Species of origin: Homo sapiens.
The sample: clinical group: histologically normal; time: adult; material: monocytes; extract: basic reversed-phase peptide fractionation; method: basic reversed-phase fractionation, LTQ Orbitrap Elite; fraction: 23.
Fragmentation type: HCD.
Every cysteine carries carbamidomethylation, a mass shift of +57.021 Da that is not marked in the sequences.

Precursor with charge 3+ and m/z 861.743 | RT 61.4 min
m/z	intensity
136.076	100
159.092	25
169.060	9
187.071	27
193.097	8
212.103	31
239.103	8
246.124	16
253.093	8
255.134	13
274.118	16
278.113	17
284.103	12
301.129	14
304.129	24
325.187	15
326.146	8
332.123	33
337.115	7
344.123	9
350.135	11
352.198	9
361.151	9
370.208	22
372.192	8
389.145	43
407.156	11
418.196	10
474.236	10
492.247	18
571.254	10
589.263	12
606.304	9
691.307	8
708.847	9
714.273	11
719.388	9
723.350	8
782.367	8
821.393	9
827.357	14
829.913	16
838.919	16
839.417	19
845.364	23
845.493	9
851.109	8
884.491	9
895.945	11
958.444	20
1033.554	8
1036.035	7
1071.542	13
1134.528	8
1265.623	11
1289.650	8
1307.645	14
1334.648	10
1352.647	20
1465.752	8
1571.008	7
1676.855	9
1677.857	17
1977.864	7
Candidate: EGYGLSWNPNLSGHLLSASDDHTI [almost certain, 99%]
Elemental formula: C113H167N31O39; Explained intensity: 69%; Bond coverage: 12 of 23; Precursor neutral mass: 2582.207 Da; Order not shown by the fragments: E1-G2, L5-W7, P9-N10, G13-H14, S17-D21, H22-I24
Fragment ions:
immonium Y	136.076
immonium W	159.092
b2-H2O	169.060
b2	187.071
int NP	212.103
int SW-CO	246.124
int DH	253.093
int SW	274.118
int GYG	278.113
int WN	301.129
int PNL	325.187
int NPN	326.146
b3-H2O	332.123
b3	350.135
y3-H2O	352.198
y3	370.208
b4-H2O	389.145
b4	407.156
b6-H2O	589.263
int PNLSGH	606.304
y8-H2O	827.357
y16-H2O++	829.913
y16++	838.919
y16++ iso1	839.417
y8	845.364
y17++	895.945
y9	958.444
y10	1071.542
y12	1265.623
y13-H2O	1334.648
y13	1352.647
y14	1465.752
y16	1676.855
y16 iso1	1677.857